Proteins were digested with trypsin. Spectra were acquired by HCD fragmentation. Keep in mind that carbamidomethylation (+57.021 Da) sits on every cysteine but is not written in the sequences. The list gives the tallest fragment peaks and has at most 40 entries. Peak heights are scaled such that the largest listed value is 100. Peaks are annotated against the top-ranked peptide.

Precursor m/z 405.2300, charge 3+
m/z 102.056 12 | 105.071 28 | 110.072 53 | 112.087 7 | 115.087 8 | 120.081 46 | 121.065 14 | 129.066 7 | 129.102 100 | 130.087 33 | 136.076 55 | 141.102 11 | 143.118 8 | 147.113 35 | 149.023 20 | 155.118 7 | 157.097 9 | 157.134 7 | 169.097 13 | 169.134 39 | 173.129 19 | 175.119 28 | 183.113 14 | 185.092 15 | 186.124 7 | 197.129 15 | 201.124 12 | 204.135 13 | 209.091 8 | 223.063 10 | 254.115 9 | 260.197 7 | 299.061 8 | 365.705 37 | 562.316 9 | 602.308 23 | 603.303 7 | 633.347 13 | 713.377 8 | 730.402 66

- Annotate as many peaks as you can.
  147.113 is y1; 562.316 is y4; 633.347 is y5; 730.402 is y6; 365.705 is y6^2; 201.124 is b2; 129.102 is y1-18; 130.087 is y1-17; 713.377 is y6-17; 183.113 is b2-18; 173.129 is a2; 112.087 is imm. R-17

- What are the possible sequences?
  LSSPVPAVCRK (very high)

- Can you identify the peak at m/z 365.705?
  Identity of m/z 365.705: y6^2 - the last 6 residues (PAVCRK), charge 2+.